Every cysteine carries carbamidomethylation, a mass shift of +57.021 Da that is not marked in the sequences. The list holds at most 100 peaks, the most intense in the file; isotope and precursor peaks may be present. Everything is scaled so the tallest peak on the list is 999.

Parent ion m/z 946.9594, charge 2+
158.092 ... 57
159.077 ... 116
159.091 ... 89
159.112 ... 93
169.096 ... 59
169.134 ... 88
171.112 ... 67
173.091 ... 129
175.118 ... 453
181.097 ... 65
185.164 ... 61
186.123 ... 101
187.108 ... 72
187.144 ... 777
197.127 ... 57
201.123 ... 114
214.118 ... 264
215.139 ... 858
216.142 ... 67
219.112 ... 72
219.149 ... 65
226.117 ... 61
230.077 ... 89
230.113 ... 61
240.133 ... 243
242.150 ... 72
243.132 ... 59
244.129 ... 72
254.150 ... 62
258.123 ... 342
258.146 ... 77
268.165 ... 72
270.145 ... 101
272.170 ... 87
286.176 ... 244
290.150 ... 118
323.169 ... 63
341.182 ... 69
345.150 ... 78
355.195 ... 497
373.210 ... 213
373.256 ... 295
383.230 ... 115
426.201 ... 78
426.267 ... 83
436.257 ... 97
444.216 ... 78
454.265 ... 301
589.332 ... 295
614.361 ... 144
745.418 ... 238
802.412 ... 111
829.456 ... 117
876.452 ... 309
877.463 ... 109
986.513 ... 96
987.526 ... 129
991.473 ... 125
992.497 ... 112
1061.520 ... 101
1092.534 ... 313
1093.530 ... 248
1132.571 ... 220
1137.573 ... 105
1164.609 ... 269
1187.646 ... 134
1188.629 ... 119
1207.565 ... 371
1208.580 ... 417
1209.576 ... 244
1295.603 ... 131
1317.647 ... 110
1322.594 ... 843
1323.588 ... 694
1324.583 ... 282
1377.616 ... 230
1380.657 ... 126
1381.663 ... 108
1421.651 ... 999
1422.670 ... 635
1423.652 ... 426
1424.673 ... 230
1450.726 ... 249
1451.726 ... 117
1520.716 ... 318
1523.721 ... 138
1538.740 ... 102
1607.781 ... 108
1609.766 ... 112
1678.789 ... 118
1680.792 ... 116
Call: TLASVVDDTDMGVTDVVR, 0.90
PTMs: none
Molecular formula: C78H133N21O31S
Explained intensity: 56%
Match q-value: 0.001
From protein: Glutamate--tRNA ligase 1 (gltX1, Q5LWB2)
Protein's organism: Ruegeria pomeroyi
Specificity: one end was not made by the enzyme
Order taken from the database: T1-L2, G12-V13, T14-D15
Interpreted peaks: 175.12 is y1 | 373.26 is y3 | 589.33 is y5 | 745.42 is y7 | 876.45 is y8 | 991.47 is y9 | 1092.53 is y10 | 1207.57 is y11 | 1322.59 is y12 | 1421.65 is y13 | 1520.72 is y14 | 1607.78 is y15 | 1678.79 is y16 | 215.14 is b2 | 286.18 is b3 | 373.21 is b4 | 158.09 is y1-NH3 | 197.13 is b2-H2O | 268.17 is b3-H2O | 355.20 is b4-H2O | 454.27 is b5-H2O | 187.14 is a2 | 159.08 is internal-AS | 159.11 is internal-SV-CO | 169.10 is internal-SV-H2O | 187.11 is internal-SV | 201.12 is internal-VT | 240.13 is internal-ASV-H2O | 258.15 is internal-ASV | 216.14 is b2 iso1 | 877.46 is y8 iso1 | 1093.53 is y10 iso1 | 1323.59 is y12 iso1 | 1324.58 is y12 iso2

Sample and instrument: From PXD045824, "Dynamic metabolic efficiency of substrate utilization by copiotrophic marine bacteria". The study covers Alteromonas macleodii and Ruegeria pomeroyi DSS-3. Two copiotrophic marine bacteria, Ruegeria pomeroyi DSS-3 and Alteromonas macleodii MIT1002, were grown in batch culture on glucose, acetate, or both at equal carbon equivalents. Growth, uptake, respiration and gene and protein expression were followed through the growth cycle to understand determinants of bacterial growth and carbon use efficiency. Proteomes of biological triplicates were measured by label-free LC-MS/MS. Conditions of this sample: strain: DSS-3; material: cells; medium: acetate. Proteolysis: trypsin. Spectrometer: Orbitrap Fusion.